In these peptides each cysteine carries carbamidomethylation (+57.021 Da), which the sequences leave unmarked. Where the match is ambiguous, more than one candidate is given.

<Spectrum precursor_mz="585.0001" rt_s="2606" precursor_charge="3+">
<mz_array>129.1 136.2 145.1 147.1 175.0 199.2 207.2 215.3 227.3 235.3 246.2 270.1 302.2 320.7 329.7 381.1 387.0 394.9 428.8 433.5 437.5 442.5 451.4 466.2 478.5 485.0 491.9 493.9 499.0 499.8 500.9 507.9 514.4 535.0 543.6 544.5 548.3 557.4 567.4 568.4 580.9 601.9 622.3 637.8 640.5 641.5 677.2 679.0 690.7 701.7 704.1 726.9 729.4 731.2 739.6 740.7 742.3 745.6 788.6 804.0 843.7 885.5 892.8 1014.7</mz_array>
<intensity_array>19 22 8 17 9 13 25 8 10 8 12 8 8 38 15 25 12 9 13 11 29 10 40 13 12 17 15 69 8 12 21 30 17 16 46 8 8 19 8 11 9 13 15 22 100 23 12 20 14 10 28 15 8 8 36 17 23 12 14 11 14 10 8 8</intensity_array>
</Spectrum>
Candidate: SGTRKEELLVPPDALK
Confidence: near certain, 99%
Next best: nothing close
Calculated mass: 1751.9781 Da
Error: +0.2 ppm
Matched intensity: 36%
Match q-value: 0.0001
From protein: Transcription termination factor Rho (rho, A0A2N9AUW6)
Precursor neutral mass: 1751.978 Da
Stretches of unproven order: S1-G2, R4-E7, P12-L15
Labelled peaks: b2 at 145.1 | y1 at 147.1 | b3 at 246.2 | b7^2 at 394.9 | b8-H2O^2 at 442.5 | b8^2 at 451.4 | b9-H2O^2 or b14^3 at 499.0 | b9^2 at 507.9 | y5 at 543.6 | y5 iso1 at 544.5 | b10^2 at 557.4 | y6 at 640.5 | y6 iso1 at 641.5 | y7 at 739.6 | y7 iso1 at 740.7 | b7 at 788.6 | b15^2 at 804.0 | b9 at 1014.7

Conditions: The sample analysed here came from Methylorubrum extorquens PA1. Sample details: strain: PA1; material: bacterial cells. Cleavage enzyme: trypsin. Spectra were recorded on Orbitrap Fusion using HCD fragmentation. The fragment scans are low resolution (about ±0.5 m/z).